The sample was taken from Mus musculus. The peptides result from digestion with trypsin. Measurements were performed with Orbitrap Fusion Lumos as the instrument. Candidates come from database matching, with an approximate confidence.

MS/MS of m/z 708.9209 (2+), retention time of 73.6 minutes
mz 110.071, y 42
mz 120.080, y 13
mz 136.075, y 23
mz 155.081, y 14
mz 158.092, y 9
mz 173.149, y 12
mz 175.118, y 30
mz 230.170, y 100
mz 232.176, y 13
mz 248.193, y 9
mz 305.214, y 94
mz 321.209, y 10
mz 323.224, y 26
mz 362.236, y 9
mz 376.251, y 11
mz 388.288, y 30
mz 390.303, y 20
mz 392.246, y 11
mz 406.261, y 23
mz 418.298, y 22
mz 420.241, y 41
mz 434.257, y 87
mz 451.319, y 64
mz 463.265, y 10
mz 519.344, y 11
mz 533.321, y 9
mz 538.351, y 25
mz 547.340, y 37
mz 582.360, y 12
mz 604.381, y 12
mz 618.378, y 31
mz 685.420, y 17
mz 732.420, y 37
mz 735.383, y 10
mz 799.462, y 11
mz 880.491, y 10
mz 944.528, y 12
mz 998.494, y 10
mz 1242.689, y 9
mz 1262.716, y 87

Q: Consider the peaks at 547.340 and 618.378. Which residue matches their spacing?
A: Here the gap is 71.038, a match for alanine (A) with its residue mass of 71.037.

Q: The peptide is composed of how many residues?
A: 7 residues long.

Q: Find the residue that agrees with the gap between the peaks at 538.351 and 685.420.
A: The difference is 147.069, which corresponds to phenylalanine (F), residue mass 147.068.

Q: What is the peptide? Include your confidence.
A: [+304.2071]-ELANFSK[+304.2071] (99%)

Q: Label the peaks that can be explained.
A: 451.319 is y1 | 538.351 is y2 | 685.420 is y3 | 799.462 is y4 | 434.257 is b1 | 547.340 is b2 | 618.378 is b3 | 732.420 is b4 | 406.261 is a1 | 519.344 is a2 | 120.080 is Imm-F | 305.214 is whole tag